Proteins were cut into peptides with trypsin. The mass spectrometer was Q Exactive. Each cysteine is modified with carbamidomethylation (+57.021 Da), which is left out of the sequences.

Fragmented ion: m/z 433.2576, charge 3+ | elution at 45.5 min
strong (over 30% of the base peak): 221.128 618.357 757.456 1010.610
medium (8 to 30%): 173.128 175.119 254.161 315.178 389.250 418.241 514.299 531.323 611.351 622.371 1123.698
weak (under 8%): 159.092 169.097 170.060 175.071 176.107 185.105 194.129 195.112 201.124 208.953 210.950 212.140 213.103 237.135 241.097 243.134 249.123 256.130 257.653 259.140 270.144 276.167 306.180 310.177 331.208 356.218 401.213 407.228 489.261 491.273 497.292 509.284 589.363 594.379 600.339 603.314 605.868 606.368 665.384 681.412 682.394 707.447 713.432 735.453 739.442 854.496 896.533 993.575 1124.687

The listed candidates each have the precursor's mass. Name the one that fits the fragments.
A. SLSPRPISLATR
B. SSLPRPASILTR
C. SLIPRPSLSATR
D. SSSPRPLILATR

Answer: B
Matched b and y ions by option: 6 for A, 9 for B, 4 for C and 5 for D.

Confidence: very strong
Peak labels:
175.119 y1
276.167 y2
389.250 y3
589.363 y5
757.456 y7
1010.610 y9
1123.698 y10
605.868 y11^2+
175.071 b2
259.140 y2-NH3
739.442 y7-H2O
896.533 y8-NH3
993.575 y9-NH3
497.292 y9-NH3^2+
270.144 b3-H2O
169.097 PA internal
173.128 SL-CO internal
201.124 SL internal
254.161 PR internal
256.130 PAS internal
509.284 PRPAS internal
622.371 PRPASI internal